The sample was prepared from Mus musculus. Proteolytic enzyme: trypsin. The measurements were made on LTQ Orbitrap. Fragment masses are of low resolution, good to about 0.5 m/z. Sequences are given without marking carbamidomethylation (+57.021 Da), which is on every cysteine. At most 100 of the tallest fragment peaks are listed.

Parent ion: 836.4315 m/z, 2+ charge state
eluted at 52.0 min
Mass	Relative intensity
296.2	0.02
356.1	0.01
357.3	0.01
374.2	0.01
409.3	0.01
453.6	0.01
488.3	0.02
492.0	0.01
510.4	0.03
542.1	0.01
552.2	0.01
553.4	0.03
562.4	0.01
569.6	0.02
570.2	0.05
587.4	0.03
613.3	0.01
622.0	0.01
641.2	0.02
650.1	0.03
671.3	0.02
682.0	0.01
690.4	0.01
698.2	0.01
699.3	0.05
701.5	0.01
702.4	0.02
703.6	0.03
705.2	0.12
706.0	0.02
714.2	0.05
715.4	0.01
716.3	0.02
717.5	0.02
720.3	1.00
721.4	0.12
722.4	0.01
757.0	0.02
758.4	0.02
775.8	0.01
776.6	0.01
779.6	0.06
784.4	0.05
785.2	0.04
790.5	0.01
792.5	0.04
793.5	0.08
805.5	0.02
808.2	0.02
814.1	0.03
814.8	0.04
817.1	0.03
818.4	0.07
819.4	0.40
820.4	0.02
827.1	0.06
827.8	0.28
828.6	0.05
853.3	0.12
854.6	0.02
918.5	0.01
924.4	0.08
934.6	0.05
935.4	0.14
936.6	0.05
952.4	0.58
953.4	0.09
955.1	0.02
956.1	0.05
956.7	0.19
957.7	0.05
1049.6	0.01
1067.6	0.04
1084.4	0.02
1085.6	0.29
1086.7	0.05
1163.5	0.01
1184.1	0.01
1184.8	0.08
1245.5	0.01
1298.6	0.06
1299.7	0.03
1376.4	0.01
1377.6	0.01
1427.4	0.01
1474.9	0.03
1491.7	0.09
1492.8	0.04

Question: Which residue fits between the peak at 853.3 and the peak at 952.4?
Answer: Here the gap is 99.1, a match for valine (V) with its residue mass of 99.1.

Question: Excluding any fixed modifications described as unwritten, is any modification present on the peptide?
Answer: Yes, as follows: a heavy SILAC label on R14.

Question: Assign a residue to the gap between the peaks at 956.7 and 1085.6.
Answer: gap=128.9; residue=glutamate (E); residue mass=129.0

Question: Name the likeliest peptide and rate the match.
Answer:
1) NMQNVEHVPLTLDR[Label:13C(6)]	near certain, 99%

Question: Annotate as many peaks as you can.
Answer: 510.4 = y4, 720.3 = y6, 819.4 = y7, 956.7 = y8, 1085.6 = y9, 1298.6 = y11, 779.6 = y13^2, 853.3 = b7, 952.4 = b8, 1491.7 = b13, 1067.6 = y9-H2O, 570.2 = b5-NH3, 699.3 = b6-NH3, 935.4 = b8-NH3, 924.4 = a8, 721.4 = y6 isotope, 820.4 = y7 isotope, 936.6 = b8-NH3 isotope, 953.4 = b8 isotope, 957.7 = y8 isotope, 1086.7 = y9 isotope, 1299.7 = y11 isotope, 1492.8 = b13 isotope

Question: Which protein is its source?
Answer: Proteasome subunit beta type-1 (Psmb1, O09061), residues 184 to 197.

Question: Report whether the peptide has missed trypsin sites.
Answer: None.

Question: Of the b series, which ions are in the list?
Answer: b7, b8 and b13.